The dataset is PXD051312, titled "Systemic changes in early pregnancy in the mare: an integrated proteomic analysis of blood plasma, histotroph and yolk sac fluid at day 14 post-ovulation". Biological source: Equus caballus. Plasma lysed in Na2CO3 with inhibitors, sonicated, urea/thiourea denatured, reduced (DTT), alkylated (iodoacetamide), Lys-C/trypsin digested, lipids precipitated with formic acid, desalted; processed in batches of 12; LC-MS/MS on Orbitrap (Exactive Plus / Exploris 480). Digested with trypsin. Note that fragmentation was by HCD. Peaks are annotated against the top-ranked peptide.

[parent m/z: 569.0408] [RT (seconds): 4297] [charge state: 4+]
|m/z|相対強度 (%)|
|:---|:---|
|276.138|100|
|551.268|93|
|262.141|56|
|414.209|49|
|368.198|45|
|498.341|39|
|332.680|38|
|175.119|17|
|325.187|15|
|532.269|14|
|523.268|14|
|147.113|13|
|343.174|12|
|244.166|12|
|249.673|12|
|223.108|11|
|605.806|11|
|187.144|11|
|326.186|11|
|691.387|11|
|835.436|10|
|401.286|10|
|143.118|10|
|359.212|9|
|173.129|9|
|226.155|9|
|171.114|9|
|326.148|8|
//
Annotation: y1 +K = 147.113, y7 = 835.436, b3 +RGE = 343.174, b4 +A = 414.209, b5 +H = 551.268, b5++ = 276.138, b6++ +L = 332.680, b7++ +A = 368.198, b10++ +VND = 532.269, b11++ +F = 605.806, b3-NH3 = 326.148, int(AV-CO) = 143.118, int(AV) = 171.114
Proposed peptide: RGEAHLAVNDFDLARADFQK
Confidence in the match: 0.90
Runners-up: none found
Chemical formula: C99H153N31O31; Theoretical neutral mass: 2272.1349 Da; Bond coverage: 9 of 19; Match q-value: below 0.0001; Source protein: peptidylprolyl isomerase (FKBP4, A0A3Q2HX27); Residues: 359-378; Precursor neutral mass: 2272.134 Da; Residues whose order the peaks leave open: R1-E3, V8-D10, D12-L13, A14-Q19